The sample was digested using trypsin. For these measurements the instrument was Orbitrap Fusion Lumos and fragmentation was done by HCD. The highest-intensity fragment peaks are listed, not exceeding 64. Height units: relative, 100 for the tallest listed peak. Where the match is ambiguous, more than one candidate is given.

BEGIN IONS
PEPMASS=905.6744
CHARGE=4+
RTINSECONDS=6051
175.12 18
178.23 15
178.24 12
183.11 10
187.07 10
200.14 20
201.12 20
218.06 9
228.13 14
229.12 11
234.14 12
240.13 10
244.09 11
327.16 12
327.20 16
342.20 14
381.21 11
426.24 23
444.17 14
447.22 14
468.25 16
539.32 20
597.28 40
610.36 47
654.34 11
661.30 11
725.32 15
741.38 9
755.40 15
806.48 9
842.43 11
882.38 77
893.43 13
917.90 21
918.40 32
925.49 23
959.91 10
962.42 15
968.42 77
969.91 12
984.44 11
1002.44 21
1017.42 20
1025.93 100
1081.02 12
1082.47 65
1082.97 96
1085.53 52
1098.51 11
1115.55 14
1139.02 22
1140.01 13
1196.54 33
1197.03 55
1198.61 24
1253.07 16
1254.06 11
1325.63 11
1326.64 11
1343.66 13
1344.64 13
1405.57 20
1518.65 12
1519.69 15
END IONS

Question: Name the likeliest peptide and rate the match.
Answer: QVVIDGETC[+57.0215]LLDILDTAGQEEYSAMRDQYMR (confidence 0.99)

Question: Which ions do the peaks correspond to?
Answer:
mz,ion
175.12,y1
200.14,a2
201.12,internal ID-CO
228.13,b2
229.12,internal ID
244.09,internal DQ
327.20,b3
342.20,internal LLD
597.28,y4
725.32,y11++
741.38,b7
842.43,b8
882.38,y14++
917.90,y15++
918.40,y15++ 13C
959.91,y16-NH3++
968.42,y16++
984.44,b9-H2O
1002.44,b9
1017.42,y17-NH3++
1025.93,y17++
1082.47,y18++
1082.97,y18++ 13C
1098.51,y28+++
1115.55,b10
1139.02,y19++
1196.54,y20++
1197.03,y20++ 13C
1253.07,y21++
1325.63,b12-H2O
1326.64,b12-NH3
1343.66,b12
Likely interfering peptide: ADQELMTYSHDNIIC[+57.0215]GITSVSFSK (3+, m/z 906.09): b2 187.07, y2 234.14, y3 381.21, b4 444.17, y4 468.25, y6 654.34, y7 755.40, y10 1085.53, y11 1198.61, b12 1405.57, b13 1518.65